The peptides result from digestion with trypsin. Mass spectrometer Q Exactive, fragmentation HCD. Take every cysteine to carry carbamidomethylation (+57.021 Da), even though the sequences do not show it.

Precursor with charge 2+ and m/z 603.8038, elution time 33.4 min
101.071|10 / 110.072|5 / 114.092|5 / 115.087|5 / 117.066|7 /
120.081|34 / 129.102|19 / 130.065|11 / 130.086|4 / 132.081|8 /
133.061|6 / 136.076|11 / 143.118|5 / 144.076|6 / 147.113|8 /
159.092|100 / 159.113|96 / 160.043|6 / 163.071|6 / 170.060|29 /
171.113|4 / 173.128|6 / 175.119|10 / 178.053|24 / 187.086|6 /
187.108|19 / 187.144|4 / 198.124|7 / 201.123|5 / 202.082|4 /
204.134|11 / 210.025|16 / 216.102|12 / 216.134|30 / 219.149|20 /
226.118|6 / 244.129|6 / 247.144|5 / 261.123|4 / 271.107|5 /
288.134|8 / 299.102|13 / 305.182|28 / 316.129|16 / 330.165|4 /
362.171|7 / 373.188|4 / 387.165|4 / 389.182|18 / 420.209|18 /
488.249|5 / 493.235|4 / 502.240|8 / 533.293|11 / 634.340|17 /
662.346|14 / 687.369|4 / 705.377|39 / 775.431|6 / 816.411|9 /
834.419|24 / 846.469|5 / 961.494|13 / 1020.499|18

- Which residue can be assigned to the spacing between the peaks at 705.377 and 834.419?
  For a gap of 129.042, the match is glutamate (E), with residue mass 129.043.

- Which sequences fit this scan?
  SVWEATLDTGK - 0.99

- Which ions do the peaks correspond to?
  159.09  immonium W
159.11  a2
705.38  y7
305.18  y3
834.42  y8
187.11  b2
129.10  y1-H2O
420.21  y4
1020.50  y9
634.34  y6
316.13  internal WE
204.13  y2
533.29  y5
816.41  y8-H2O
288.13  internal WE-CO
147.11  y1
387.17  internal WEA
373.19  b3
330.17  internal TLD
130.09  y1-NH3
687.37  y7-H2O

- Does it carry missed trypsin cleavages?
  The peptide contains none.

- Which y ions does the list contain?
  y1, y2, y3, y4, y5, y6, y7, y8 and y9.